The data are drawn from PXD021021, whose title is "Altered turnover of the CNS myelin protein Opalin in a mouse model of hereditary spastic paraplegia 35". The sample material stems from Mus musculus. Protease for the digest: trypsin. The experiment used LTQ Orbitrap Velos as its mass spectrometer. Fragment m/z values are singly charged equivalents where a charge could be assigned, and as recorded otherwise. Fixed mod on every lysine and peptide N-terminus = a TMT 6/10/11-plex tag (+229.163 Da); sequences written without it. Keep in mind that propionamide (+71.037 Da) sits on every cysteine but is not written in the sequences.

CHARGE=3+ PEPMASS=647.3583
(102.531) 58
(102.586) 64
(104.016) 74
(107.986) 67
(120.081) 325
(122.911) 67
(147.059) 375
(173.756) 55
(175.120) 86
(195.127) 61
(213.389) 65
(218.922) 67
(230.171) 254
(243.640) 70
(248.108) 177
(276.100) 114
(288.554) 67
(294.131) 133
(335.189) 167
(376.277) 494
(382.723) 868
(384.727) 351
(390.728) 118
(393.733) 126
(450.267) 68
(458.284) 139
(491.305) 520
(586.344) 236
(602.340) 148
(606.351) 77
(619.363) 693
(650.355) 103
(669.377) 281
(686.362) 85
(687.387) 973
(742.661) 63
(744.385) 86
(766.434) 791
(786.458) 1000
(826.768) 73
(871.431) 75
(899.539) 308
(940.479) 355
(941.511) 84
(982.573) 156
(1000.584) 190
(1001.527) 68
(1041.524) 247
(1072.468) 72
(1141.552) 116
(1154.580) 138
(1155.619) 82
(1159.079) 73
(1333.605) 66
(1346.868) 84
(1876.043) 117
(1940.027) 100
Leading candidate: EVQTVLTCFQDK - 0.99
Chemical formula: C80[13C]8H144N18[15N]2O26S
Intensity explained: 62%
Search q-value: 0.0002
Fragment assignments: b5 (786.458), b4 (687.387), y4 (766.434), y3 (619.363), y2 (491.305), y1 (376.277), y5 (940.479), imm F (120.081), b6 (899.539), b4-H2O (669.377), cleaved tag (230.171), y6 (1041.524), b3 (586.344), b7 (1000.584), internal TC-CO (248.108), b7-H2O (982.573), y3-NH3 (602.340), b2 (458.284), internal TC (276.100)